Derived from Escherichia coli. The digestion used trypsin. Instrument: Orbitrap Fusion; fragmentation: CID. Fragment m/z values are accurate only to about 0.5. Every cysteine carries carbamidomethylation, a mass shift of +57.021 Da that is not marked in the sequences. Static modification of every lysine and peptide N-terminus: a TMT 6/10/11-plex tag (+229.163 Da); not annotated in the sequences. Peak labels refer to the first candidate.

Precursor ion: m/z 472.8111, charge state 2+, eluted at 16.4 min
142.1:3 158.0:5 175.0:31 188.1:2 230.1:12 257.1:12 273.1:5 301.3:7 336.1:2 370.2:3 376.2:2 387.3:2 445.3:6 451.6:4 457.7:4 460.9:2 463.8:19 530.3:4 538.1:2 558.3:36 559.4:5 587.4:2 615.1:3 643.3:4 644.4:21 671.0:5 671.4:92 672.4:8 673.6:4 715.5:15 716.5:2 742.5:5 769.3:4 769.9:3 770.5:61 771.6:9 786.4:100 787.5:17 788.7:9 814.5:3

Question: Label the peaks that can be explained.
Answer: 158.0: y1-NH3; 175.0: y1; 257.1: y2-NH3; 273.1: a1; 301.3: b1; 370.2: y3-NH3; 387.3: y3; 445.3: b3; 463.8: precursor-H2O++; 530.3: a4; 558.3: b4; 559.4: b4 13C; 587.4: y5; 644.4: y6; 671.4: b5; 672.4: b5 13C; 742.5: a6; 770.5: b6; 771.6: b6 13C

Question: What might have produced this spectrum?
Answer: AGSIIVR
Estimated confidence: 99%
Close rivals: none

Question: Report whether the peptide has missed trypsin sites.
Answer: No, none.

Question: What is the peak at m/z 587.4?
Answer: The identity of the m/z 587.4 peak is y5: the last 5 residues (SIIVR), charge 1+.

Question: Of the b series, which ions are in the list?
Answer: b1, b3, b4, b5 and b6.